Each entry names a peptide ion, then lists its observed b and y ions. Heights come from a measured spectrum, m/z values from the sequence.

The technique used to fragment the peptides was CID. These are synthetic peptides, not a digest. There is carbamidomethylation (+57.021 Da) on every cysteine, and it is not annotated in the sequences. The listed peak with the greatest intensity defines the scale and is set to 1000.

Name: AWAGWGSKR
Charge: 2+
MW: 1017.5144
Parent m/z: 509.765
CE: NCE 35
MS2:
[175.119,54] = y1
[224.137,1] = y4++
[258.124,380] = b2
[303.214,18] = y2
[317.177,40] = y5++
[329.161,78] = b3
[345.688,98] = y6++
[381.206,656] = y7++
[386.182,103] = b4
[390.246,54] = y3
[422.709,9] = b8++
[447.267,356] = y4
[474.246,187] = y8++
[572.262,64] = b5
[629.283,19] = b6
[633.347,186] = y5
[690.368,619] = y6
[716.315,29] = b7
[761.405,1000] = y7
[844.410,31] = b8
[947.485,3] = y8

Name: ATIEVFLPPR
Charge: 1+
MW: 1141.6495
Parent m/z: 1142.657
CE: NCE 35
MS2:
[369.224,171] = y3
[415.219,19] = b4
[482.309,81] = y4
[514.287,32] = b5
[629.377,24] = y5
[661.356,38] = b6
[728.445,1000] = y6
[774.440,10] = b7
[857.488,35] = y7
[968.545,10] = b9
[970.572,38] = y8
[1071.620,21] = y9

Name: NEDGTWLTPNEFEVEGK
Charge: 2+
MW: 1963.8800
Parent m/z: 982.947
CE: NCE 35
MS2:
[333.177,22] = y3
[359.120,6] = b3
[416.141,13] = b4
[432.245,37] = y4
[476.225,3] = y8++
[517.189,32] = b5
[524.751,8] = y9++
[561.288,27] = y5
[575.275,4] = y10++
[703.268,66] = b6
[708.356,65] = y6
[724.856,15] = y12++
[775.380,6] = y13++
[803.891,18] = y14++
[816.352,117] = b7
[837.399,35] = y7
[861.404,85] = y15++
[917.400,165] = b8
[925.926,23] = y16++
[951.442,82] = y8
[1014.453,24] = b9
[1048.495,950] = y9
[1128.496,9] = b10
[1149.542,1000] = y10
[1257.538,24] = b11
[1262.626,390] = y11
[1404.607,12] = b12
[1448.706,188] = y12
[1533.649,20] = b13
[1549.753,23] = y13
[1606.775,21] = y14
[1632.718,24] = b14
[1721.802,27] = y15
[1761.760,38] = b15
[1818.782,7] = b16
[1850.844,1] = y16

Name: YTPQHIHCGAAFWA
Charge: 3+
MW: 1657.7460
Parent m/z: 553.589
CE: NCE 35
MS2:
[265.118,131] = b2
[276.134,232] = y2
[314.148,1] = b5++
[362.171,1] = b3
[370.690,2] = b6++
[423.203,38] = y3
[439.219,10] = b7++
[490.230,3] = b4
[494.240,7] = y4
[519.235,10] = b8++
[547.745,1] = b9++
[565.277,1] = y5
[583.264,29] = b10++
[585.269,5] = y10++
[618.783,293] = b11++
[622.298,2] = y6
[627.289,4] = b5
[649.298,3] = y11++
[697.825,1000] = y12++
[740.373,6] = b6
[748.349,17] = y13++
[782.329,3] = y7
[877.432,3] = b7
[919.388,1] = y8
[1032.472,1] = y9
[1037.462,1] = b8
[1094.484,1] = b9
[1165.521,1] = b10
[1236.558,1] = b11
[1383.626,1] = b12

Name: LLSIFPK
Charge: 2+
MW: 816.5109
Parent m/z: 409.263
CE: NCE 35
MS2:
[147.113,2] = y1
[227.175,312] = b2
[244.166,17] = y2
[296.179,13] = y5++
[314.207,26] = b3
[352.721,6] = y6++
[391.234,49] = y3
[427.292,5] = b4
[504.318,29] = y4
[574.360,12] = b5
[591.350,1000] = y5
[671.413,3] = b6
[704.434,48] = y6

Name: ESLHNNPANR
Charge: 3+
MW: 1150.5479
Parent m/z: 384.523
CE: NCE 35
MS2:
[145.085,1] = y2++
[175.119,7] = y1
[217.082,6] = b2
[229.130,1000] = y4++
[286.151,28] = y5++
[289.162,362] = y2
[291.138,4] = b5++
[330.166,16] = b3
[343.172,57] = y6++
[348.159,26] = b6++
[360.199,142] = y3
[396.685,6] = b7++
[411.702,41] = y7++
[432.204,24] = b8++
[457.252,388] = y4
[467.225,8] = b4
[468.244,49] = y8++
[511.760,7] = y9++
[571.295,1] = y5
[581.268,5] = b5
[685.338,2] = y6
[695.311,12] = b6

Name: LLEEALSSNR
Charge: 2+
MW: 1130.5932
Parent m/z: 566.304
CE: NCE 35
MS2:
[175.119,16] = y1
[227.175,209] = b2
[288.659,4] = y5++
[289.162,98] = y2
[324.177,4] = y6++
[356.218,90] = b3
[376.194,377] = y3
[388.698,2] = y7++
[453.220,117] = y8++
[463.226,1000] = y4
[485.261,141] = b4
[509.762,62] = y9++
[556.298,280] = b5
[576.310,539] = y5
[647.347,326] = y6
[669.382,531] = b6
[756.414,175] = b7
[776.390,321] = y7
[843.446,46] = b8
[905.432,678] = y8
[957.489,14] = b9
[1018.516,20] = y9

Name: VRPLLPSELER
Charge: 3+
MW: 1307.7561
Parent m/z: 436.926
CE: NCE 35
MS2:
[128.592,1] = b2++
[175.119,20] = y1
[177.118,1] = b3++
[209.126,3] = y3++
[233.660,10] = b4++
[256.177,12] = b2
[273.648,5] = y4++
[290.202,416] = b5++
[304.162,28] = y2
[317.164,1] = y5++
[338.729,83] = b6++
[353.230,20] = b3
[365.690,1000] = y6++
[382.245,38] = b7++
[417.246,78] = y3
[422.232,10] = y7++
[446.766,49] = b8++
[466.314,189] = b4
[478.774,2] = y8++
[503.308,44] = b9++
[527.301,10] = y9++
[546.288,40] = y4
[567.830,14] = b10++
[579.398,942] = b5
[605.351,7] = y10++
[633.320,48] = y5
[676.450,1] = b6
[730.373,146] = y6
[763.482,7] = b7
[843.457,1] = y7
[892.525,1] = b8

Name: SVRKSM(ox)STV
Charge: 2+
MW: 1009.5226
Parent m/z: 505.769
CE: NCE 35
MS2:
[187.108,146] = b2
[219.134,116] = y2
[236.156,16] = b4++
[279.672,6] = b5++
[306.166,54] = y3
[343.209,257] = b3
[353.189,87] = b6++
[396.705,383] = b7++
[412.718,148] = y7++
[447.229,1000] = b8++
[453.201,63] = y4
[462.253,48] = y8++
[471.304,292] = b4
[540.233,88] = y5
[558.336,127] = b5
[668.328,134] = y6
[705.371,292] = b6
[792.403,108] = b7
[824.429,99] = y7
[893.451,22] = b8

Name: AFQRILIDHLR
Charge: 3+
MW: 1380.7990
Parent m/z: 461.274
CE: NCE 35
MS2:
[144.605,2] = y2++
[175.119,68] = y1
[213.135,264] = y3++
[219.113,118] = b2
[252.140,28] = b4++
[270.648,132] = y4++
[288.203,158] = y2
[308.682,111] = b5++
[327.190,170] = y5++
[347.171,16] = b3
[365.224,209] = b6++
[383.732,67] = y6++
[421.766,46] = b7++
[425.262,467] = y3
[440.274,46] = y7++
[479.279,24] = b8++
[503.272,131] = b4
[518.325,115] = y8++
[540.289,834] = y4
[547.809,82] = b9++
[582.354,1000] = y9++
[604.351,51] = b10++
[616.357,316] = b5
[653.373,636] = y5
[655.888,308] = y10++
[729.441,426] = b6
[766.457,87] = y6
[842.525,69] = b7
[879.541,10] = y7
[957.552,99] = b8
[1035.642,1] = y8
[1094.611,1] = b9

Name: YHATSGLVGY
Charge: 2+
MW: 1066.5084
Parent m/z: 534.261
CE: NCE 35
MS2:
[182.081,179] = y1
[239.103,531] = y2
[301.130,9] = b2
[338.171,176] = y3
[365.680,5] = b7++
[372.167,11] = b3
[415.214,66] = b8++
[443.725,153] = b9++
[451.255,9] = y4
[473.214,23] = b4
[508.277,12] = y5
[560.246,13] = b5
[595.309,21] = y6
[617.268,12] = b6
[696.356,9] = y7
[730.352,339] = b7
[767.393,6] = y8
[829.420,1000] = b8
[886.442,278] = b9
[904.452,2] = y9